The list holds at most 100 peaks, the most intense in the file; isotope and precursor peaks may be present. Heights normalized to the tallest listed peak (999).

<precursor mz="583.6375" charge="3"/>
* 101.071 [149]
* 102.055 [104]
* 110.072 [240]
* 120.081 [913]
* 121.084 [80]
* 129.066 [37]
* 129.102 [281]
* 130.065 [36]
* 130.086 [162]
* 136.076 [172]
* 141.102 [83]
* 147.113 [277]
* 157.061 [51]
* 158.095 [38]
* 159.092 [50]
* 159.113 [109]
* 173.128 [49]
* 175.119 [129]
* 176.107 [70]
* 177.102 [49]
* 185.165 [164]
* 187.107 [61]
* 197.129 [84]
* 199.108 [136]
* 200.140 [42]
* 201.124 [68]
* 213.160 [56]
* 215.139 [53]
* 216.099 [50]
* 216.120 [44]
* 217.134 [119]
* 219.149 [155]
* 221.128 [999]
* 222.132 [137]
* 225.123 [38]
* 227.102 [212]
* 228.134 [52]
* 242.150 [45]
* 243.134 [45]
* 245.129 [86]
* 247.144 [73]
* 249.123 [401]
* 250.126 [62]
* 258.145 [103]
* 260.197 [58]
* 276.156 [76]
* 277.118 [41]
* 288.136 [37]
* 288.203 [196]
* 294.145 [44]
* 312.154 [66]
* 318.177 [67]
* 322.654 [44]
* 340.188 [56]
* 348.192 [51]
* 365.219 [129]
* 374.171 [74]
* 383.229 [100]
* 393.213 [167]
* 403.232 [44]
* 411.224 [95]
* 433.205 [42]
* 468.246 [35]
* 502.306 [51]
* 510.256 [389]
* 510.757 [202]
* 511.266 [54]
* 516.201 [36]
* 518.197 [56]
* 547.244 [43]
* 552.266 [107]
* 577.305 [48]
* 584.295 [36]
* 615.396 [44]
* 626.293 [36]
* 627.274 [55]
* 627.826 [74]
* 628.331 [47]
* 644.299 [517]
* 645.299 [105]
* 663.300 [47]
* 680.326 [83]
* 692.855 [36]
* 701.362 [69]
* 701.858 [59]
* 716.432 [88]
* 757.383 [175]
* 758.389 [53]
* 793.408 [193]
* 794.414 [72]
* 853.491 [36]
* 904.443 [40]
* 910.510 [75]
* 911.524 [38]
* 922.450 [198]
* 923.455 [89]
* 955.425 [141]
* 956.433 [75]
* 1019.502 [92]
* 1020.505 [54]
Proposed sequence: TFVFTNEGHTLGNALK (99%)
Mods: none | Formula: C79H121N21O24 | Monoisotopic mass: 1747.8893 Da | Matched intensity: 42% | Cleavages seen: 9 of 15 | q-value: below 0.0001 | Residues the ladder does not order: T1-F2, N6-E7, T10-A14
Fragment ions: 102.06 E immonium, 110.07 H immonium, 120.08 F immonium, 121.08 F immonium isotope, 129.10 y1-H2O, 130.09 y1-NH3, 147.11 y1, 221.13 a2, 222.13 a2 isotope, 249.12 b2, 250.13 b2 isotope, 260.20 y2, 348.19 b3, 577.31 y11++, 627.83 y12++, 628.33 y12++ isotope, 644.30 b12-NH3++, 692.86 y13-NH3++, 701.36 y13++, 701.86 y13++ isotope, 716.43 y7, 853.49 y8, 910.51 y9

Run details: The sample derives from Drosophila melanogaster. Proteolytic enzyme: trypsin. Acquisition: HCD on Q Exactive.